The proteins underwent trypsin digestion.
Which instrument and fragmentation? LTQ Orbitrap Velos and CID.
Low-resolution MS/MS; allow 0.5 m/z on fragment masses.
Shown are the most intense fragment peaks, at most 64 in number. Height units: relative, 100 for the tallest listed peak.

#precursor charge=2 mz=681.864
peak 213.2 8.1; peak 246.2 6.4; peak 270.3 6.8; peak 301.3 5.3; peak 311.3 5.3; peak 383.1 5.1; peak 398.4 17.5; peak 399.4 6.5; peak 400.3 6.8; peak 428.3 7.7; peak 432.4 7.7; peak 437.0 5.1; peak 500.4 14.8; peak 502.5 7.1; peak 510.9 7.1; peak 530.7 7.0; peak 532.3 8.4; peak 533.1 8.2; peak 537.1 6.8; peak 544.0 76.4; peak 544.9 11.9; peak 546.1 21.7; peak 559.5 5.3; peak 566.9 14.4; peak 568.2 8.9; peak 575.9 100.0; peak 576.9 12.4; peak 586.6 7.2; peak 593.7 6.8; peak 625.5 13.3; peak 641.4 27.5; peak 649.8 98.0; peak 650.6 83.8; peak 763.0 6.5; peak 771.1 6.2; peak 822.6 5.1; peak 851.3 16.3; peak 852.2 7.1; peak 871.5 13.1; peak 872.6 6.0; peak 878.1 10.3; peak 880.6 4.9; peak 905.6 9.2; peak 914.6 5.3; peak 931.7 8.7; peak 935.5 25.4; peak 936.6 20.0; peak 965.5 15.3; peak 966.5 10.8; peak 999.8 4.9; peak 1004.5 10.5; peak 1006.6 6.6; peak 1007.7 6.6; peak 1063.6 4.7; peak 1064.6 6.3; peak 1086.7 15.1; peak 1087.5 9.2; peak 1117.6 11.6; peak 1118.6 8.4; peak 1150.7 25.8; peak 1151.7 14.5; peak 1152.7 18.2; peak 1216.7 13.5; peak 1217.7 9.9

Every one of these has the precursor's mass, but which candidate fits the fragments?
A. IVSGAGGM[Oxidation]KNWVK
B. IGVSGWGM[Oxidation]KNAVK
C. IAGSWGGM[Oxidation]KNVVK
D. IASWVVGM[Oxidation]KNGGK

Option A.

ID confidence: 99%
Fragment annotation:
y11^2	575.9
y11	1150.7
y8	935.5
y11 M+1	1151.7
y11-H2O^2	566.9
b12	1216.7
y12^2	625.5
b11	1117.6
b12 M+1	1217.7
b11 M+1	1118.6
y10^2	532.3
b2	213.2
b5	428.3
y3	432.4
a5	400.3
y9	1006.6
y2	246.2
y10	1063.6